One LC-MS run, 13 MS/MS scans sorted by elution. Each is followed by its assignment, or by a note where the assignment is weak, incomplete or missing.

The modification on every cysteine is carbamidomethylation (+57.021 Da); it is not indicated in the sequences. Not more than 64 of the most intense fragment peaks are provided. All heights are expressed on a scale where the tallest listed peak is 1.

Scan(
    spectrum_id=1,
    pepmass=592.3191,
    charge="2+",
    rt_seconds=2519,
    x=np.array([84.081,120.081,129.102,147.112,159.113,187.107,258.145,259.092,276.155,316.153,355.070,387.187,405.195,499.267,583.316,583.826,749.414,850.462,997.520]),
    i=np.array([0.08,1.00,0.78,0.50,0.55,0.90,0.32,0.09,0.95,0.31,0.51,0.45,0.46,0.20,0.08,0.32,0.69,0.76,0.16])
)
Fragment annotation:
* 147.112 = y1
* 749.414 = y8
* 850.462 = y9
* 997.520 = y10
* 499.267 = y10^2
* 187.107 = b2
* 129.102 = y1-H2O
* 159.113 = a2
* 583.316 = parent-H2O^2
* 84.081 = immonium K-NH3
* 120.081 = immonium F
Proposed peptide: VSFTGGTTTGKK
Conf.: 90%
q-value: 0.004
Protein's organism: Pseudomonas putida

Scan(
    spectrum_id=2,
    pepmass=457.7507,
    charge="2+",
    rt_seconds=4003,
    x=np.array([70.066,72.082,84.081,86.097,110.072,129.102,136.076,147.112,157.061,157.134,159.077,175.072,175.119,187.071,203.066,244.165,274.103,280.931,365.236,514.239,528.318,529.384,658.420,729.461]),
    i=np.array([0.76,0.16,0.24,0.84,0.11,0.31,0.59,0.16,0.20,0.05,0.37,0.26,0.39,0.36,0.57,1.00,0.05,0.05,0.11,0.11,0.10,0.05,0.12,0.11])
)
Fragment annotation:
* 147.112 = y1
* 244.165 = y2
* 528.318 = y5
* 203.066 = b2
* 274.103 = b3
* 129.102 = y1-H2O
* 175.072 = a2
* 159.077 = int DA-CO
* 187.071 = int DA
* 70.066 = immonium P
* 72.082 = immonium V
* 84.081 = immonium K-NH3
* 86.097 = immonium L/I
Proposed peptide: SDALNAVPK
Conf.: 99%
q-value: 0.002
Protein's organism: Pseudomonas putida

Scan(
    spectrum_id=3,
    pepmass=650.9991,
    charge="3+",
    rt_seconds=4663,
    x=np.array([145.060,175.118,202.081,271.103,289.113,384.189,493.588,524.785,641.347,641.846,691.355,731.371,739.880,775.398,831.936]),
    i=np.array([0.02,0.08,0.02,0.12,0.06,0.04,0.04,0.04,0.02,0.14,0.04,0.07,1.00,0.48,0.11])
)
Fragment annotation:
* 175.118 = y1
* 524.785 = y9^2
* 691.355 = y12^2
* 739.880 = y13^2
* 775.398 = y14^2
* 831.936 = y15^2
* 145.060 = b2
* 202.081 = b3
* 289.113 = b4
* 731.371 = y13-NH3^2
* 271.103 = b4-H2O
* 384.189 = b5-H2O
Proposed peptide: SGGSIAPGFEGGQQPLHRR
Conf.: 90%
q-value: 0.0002
Protein's organism: Pseudomonas putida

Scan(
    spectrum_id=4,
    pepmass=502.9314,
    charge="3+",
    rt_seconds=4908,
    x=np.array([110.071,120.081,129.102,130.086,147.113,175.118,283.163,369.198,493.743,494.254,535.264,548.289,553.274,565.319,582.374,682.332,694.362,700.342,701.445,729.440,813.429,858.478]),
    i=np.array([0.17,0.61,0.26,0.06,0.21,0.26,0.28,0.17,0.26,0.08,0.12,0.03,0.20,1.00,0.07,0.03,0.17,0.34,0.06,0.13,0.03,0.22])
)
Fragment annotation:
* 175.118 = y1
* 369.198 = y3
* 565.319 = y5
* 283.163 = y5^2
* 694.362 = y6
* 553.274 = b6
* 700.342 = b7
* 813.429 = b8
* 548.289 = y5-NH3
* 535.264 = b6-H2O
* 682.332 = b7-H2O
* 110.071 = immonium H
* 120.081 = immonium F
Proposed peptide: HVGGTTFLEPVGHR
Conf.: 90%
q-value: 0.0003
Protein's organism: Pseudomonas putida

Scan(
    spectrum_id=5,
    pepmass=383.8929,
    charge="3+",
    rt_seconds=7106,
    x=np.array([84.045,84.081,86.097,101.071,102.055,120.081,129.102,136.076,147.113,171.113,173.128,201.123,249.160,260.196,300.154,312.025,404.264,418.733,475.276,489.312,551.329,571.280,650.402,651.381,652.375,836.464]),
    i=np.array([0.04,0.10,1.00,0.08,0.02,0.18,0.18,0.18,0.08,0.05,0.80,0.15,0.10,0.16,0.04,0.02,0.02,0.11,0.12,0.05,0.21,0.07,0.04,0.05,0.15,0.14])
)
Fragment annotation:
* 147.113 = y1
* 404.264 = y3
* 551.329 = y4
* 650.402 = y5
* 836.464 = y7
* 418.733 = y7^2
* 475.276 = y8^2
* 201.123 = b2
* 129.102 = y1-H2O
* 173.128 = a2
* 171.113 = int LG
* 300.154 = int LGE
* 84.045 = immonium E-H2O
* 84.081 = immonium K-NH3
* 86.097 = immonium L/I
* 102.055 = immonium E
* 120.081 = immonium F
Proposed peptide: TVLGEVFTRK
Conf.: 99%
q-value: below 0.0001
Protein's organism: Pseudomonas putida

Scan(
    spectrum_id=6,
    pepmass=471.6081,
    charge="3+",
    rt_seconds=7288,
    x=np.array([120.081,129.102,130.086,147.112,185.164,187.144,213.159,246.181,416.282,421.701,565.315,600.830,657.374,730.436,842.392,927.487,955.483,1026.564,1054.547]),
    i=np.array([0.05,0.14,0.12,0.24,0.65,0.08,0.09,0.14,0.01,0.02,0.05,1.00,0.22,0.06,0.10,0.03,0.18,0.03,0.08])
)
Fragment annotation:
* 147.112 = y1
* 246.181 = y2
* 416.282 = y4
* 565.315 = y10^2
* 600.830 = y11^2
* 657.374 = y12^2
* 213.159 = b2
* 1054.547 = b10
* 129.102 = y1-H2O
* 130.086 = y1-NH3
* 185.164 = a2
Proposed peptide: VIAGREELEGLVK
Conf.: 99%
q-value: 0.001
Protein's organism: Pseudomonas putida

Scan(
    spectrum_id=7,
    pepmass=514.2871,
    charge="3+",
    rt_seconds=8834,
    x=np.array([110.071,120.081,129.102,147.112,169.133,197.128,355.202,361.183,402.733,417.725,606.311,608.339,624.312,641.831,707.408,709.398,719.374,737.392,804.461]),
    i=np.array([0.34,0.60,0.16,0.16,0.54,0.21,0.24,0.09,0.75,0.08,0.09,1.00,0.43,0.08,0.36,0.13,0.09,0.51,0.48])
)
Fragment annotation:
* 147.112 = y1
* 608.339 = y5
* 707.408 = y6
* 804.461 = y7
* 402.733 = y7^2
* 624.312 = b7
* 737.392 = b8
* 417.725 = b9^2
* 129.102 = y1-H2O
* 709.398 = a8
* 169.133 = int PV-CO
* 197.128 = int PV
* 110.071 = immonium H
* 120.081 = immonium F
Proposed peptide: GGTTHLGLPVFNTVK
Conf.: 90%
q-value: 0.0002
Protein's organism: Pseudomonas putida

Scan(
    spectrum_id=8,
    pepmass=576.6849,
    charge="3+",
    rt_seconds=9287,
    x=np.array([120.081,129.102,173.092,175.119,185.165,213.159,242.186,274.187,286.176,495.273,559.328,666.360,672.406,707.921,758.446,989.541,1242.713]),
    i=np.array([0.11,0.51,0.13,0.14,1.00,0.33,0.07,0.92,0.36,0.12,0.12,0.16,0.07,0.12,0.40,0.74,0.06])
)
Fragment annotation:
* 175.119 = y1
* 274.187 = y2
* 989.541 = y8
* 495.273 = y8^2
* 559.328 = y9^2
* 672.406 = y11^2
* 707.921 = y12^2
* 758.446 = y13^2
* 213.159 = b2
* 185.165 = a2
* 173.092 = int TA
* 242.186 = int IK
* 286.176 = int TAI
* 120.081 = immonium F
Proposed peptide: LVTAIIKPFKLDDVR
Conf.: 99%
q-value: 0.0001
Protein's organism: Pseudomonas putida

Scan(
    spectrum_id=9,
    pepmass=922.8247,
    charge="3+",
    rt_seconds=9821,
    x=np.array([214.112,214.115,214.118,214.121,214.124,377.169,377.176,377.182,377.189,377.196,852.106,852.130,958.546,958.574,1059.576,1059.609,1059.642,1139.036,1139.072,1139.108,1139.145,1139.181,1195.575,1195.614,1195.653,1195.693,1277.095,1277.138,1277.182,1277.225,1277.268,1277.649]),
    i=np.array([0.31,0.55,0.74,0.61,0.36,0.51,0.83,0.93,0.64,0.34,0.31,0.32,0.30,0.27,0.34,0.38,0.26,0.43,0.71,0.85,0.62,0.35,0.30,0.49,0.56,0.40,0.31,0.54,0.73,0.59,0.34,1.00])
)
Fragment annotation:
* 958.546 = y10
* 1059.609 = y11
* 1139.108 = y22^2
* 1195.653 = y23^2
* 1277.182 = y24^2
* 214.118 = b2
* 377.182 = b3
Proposed peptide: NVYLGEYTRPDGTKLTGPSLSSLVAK
Conf.: 60%

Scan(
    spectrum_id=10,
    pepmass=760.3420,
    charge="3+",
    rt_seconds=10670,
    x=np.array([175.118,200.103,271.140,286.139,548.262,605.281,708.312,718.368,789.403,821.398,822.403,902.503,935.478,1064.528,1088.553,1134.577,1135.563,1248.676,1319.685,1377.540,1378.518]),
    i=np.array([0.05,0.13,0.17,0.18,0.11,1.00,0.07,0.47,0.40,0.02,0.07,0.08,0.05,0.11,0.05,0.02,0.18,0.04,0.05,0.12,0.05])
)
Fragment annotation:
* 175.118 = y1
* 548.262 = y4
* 605.281 = y5
* 718.368 = y6
* 789.403 = y7
* 902.503 = y8
* 1088.553 = y10
* 286.139 = b3
* 1377.540 = b14
Proposed peptide: GDIMADGPSTDMGELALGQNMR
Conf.: 90%
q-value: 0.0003
Protein's organism: Pseudomonas putida

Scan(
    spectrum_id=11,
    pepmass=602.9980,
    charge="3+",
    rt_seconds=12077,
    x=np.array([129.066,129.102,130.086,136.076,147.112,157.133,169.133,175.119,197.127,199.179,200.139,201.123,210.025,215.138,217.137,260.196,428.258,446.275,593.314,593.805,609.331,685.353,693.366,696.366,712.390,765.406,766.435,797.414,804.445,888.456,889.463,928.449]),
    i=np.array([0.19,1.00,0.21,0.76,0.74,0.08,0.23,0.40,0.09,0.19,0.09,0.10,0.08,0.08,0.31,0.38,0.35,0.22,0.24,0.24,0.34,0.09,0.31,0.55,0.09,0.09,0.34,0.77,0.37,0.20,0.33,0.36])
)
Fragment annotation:
* 175.119 = y1
* 446.275 = y4
* 609.331 = y5
* 696.366 = y6
* 797.414 = y7
* 928.449 = y8
* 766.435 = b8
* 428.258 = y4-H2O
* 169.133 = int PV-CO
* 197.127 = int PV
* 201.123 = int SL
* 136.076 = immonium Y
Proposed peptide: LGQGTPVLIMTSYASLR
Conf.: 90%
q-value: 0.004
Protein's organism: Pseudomonas putida

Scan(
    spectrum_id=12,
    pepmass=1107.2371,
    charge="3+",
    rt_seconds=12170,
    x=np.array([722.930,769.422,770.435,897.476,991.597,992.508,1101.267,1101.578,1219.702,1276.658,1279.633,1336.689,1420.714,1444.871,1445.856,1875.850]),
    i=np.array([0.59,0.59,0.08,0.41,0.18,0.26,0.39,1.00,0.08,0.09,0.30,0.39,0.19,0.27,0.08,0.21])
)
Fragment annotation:
* 991.597 = y9
* 1219.702 = y11
* 1444.871 = y13
* 722.930 = y13^2
* 992.508 = y17^2
* 769.422 = b7
* 897.476 = b8
* 1336.689 = b13
* 1875.850 = b17
* 1101.578 = parent-NH3^3
Proposed peptide: RVVEGLDQPGAVDYSCEPKLDGLAVSLLYR
Conf.: 60%

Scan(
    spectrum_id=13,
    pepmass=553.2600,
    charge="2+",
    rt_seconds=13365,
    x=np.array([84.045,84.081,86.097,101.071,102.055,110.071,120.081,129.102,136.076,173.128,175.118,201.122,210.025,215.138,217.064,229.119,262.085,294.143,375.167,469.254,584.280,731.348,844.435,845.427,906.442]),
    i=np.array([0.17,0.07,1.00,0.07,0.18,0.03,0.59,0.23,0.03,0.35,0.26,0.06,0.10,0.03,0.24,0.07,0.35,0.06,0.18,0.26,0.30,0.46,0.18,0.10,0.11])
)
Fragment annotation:
* 175.118 = y1
* 469.254 = y3
* 584.280 = y4
* 731.348 = y5
* 844.435 = y6
* 262.085 = b2
* 375.167 = b3
* 86.097 = immonium L/I
* 120.081 = immonium F
Proposed peptide: M[+15.9949]NLFDFFR
Conf.: 99%
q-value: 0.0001
Protein's organism: Pseudomonas putida

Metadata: The sample was obtained from Pseudomonas putida KT2440. Sample details: strain: PaW85 (KT2440 isogenic); material: whole cells; genotype: rluA deletion; medium: M9 glucose + casamino acids; time: mid-log phase. The peptides result from digestion with trypsin. Spectra were acquired on LTQ Orbitrap XL.